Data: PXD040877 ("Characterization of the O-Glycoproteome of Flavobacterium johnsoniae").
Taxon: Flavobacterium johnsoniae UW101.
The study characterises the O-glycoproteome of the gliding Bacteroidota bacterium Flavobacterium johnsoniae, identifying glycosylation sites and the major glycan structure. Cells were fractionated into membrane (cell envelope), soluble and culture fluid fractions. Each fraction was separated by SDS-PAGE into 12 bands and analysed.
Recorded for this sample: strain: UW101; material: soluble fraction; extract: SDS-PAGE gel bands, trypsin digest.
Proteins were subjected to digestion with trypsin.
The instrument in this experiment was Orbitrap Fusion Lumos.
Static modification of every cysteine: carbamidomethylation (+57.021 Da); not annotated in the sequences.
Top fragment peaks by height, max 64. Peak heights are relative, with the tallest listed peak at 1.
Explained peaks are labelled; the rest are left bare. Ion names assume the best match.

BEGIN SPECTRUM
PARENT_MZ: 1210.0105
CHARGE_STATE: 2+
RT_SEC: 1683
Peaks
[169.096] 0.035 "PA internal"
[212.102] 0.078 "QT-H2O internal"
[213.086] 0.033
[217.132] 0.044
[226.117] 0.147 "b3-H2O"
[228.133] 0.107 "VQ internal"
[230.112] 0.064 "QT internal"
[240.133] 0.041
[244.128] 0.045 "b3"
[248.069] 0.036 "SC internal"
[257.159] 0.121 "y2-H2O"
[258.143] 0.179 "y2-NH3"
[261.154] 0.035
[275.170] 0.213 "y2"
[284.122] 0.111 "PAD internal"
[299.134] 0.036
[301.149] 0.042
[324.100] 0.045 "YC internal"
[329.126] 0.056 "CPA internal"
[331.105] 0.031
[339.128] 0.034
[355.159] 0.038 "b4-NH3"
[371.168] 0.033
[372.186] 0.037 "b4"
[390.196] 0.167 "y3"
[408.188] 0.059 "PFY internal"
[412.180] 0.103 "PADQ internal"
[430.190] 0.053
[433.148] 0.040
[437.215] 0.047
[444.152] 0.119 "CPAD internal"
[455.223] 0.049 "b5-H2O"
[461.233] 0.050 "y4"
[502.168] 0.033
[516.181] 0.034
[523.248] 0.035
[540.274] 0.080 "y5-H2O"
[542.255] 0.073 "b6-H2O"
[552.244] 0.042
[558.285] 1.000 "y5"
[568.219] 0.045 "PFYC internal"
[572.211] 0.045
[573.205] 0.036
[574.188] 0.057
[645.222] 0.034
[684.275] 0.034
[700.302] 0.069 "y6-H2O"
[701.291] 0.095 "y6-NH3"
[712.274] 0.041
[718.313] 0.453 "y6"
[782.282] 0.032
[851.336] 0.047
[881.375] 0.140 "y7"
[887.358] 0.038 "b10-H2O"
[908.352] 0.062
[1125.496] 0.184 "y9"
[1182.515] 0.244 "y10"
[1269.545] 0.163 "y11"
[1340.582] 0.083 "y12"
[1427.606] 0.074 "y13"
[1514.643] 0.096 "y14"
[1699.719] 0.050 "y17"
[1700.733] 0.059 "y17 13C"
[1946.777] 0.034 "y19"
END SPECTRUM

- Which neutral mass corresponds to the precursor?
  Take the m/z, subtract 1.00728, multiply what remains by 2, and you get 2418.006 Da.

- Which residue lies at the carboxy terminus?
  K, lysine.

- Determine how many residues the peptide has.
  Length: 24 residues.

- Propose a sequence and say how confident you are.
  GSVQTSCGGASSASGPFYCPADQK (prob. 0.99)

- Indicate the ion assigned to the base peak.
  For m/z 558.285, the assignment is y5: the last 5 residues (PADQK), charge 1+.